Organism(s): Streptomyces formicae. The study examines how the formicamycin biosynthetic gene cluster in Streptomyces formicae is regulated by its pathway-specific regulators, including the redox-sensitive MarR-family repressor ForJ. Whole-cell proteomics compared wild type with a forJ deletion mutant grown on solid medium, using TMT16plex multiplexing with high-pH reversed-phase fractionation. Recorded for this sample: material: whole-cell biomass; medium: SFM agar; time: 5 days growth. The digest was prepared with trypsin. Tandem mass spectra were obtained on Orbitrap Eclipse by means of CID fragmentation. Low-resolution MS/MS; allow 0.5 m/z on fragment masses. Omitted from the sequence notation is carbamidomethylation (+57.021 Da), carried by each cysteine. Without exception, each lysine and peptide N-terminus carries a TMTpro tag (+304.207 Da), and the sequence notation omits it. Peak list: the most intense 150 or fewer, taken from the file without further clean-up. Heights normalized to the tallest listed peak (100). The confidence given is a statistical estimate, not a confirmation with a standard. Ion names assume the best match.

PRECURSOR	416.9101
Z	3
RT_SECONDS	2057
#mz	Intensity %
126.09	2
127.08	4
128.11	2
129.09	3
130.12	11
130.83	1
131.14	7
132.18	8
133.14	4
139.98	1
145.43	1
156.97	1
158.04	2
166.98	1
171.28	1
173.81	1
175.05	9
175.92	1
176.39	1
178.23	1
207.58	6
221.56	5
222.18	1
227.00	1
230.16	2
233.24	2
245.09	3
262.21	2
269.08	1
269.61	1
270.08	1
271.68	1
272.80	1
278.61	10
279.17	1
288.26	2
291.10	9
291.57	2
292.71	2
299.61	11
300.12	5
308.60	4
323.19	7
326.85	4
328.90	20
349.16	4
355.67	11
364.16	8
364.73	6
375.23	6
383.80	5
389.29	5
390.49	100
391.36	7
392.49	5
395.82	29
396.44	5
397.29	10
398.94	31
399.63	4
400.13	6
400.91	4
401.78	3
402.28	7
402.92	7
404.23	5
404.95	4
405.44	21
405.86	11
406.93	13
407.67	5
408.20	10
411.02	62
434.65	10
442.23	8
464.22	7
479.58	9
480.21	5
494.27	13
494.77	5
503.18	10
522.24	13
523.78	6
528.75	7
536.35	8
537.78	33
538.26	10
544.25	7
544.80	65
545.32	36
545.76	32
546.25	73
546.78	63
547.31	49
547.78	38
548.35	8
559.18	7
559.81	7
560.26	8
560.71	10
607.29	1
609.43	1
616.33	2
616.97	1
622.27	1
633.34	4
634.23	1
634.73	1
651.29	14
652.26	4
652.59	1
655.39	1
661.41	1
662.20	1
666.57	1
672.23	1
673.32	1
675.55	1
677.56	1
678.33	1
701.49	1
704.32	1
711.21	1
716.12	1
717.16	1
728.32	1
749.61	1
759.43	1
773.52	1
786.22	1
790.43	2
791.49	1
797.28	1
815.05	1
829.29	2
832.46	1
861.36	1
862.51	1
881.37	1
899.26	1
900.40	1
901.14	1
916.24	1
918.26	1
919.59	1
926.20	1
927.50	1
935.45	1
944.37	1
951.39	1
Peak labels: 175.05 = y1 | 262.21 = y2 | 375.23 = y3 | 522.24 = y4 | 651.29 = y5 | 404.23 = y6++ | 442.23 = b1 | 299.61 = b2++ | 494.27 = b5++ | 537.78 = b6++ | 411.02 = parent-H2O+++ | 652.26 = y5 isotope
Sequence: HREFISR (prob. 99%)
Chemical formula: C49[13C]7H90N16[15N]2O14
Monoisotopic mass: 1247.7059 Da
Precursor error: +2.0 ppm
Intensity explained: 16%
Bond coverage: 6 of 6
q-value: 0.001
Protein match: Dolichol-phosphate mannosyltransferase in lipid-linked oligosaccharide synthesis cluster (KY5_1165c, A0A291Q3T4)
Position in protein: 151-157
Organism: Streptomyces formicae
Observed mass: 1247.708 Da
Residues whose order the peaks leave open: none